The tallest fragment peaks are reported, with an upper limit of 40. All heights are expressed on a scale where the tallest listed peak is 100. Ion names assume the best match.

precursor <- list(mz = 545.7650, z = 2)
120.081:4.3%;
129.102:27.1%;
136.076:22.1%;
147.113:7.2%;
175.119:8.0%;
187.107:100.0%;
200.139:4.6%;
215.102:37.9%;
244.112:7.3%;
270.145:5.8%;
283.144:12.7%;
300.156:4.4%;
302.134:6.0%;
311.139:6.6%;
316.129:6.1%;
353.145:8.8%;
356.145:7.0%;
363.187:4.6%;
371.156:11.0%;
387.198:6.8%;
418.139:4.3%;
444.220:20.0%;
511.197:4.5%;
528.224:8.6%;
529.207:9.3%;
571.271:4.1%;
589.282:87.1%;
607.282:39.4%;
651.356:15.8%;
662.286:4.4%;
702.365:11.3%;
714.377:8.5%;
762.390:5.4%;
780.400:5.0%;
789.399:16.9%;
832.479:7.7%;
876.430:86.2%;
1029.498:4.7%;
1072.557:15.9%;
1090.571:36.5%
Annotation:
ion	m/z
y1 +K	147.113
y3 +ES	363.187
y5 +PE	589.282
y6 +I	702.365
y7 +S	789.399
y8 +S	876.430
b2 +DV	215.102
b3 +S	302.134
y1-H2O	129.102
y5-H2O	571.271
b4-H2O	371.156
a2	187.107
int(PEE)	356.145
Candidates:
1. DVSSIPEESK	99%
Chemical formula: C45H75N11O20
Calculated monoisotopic mass: 1089.5190 Da
Error: -3.2 ppm
Intensity explained: 59%
Bonds covered: 6 of 9
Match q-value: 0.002

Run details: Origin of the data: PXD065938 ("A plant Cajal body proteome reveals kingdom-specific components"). Species of origin: Nicotiana benthamiana. The sample: material: leaf nuclear fractions and isolated Cajal bodies; extract: fluorescence-activated sorted nuclei and particles, crosslink reversed; method: label-free, Orbitrap Exploris 480, top20 HCD; pooled peak list. The proteins were cleaved with trypsin. The software merged each recognised isotope cluster into one peak at charge 1.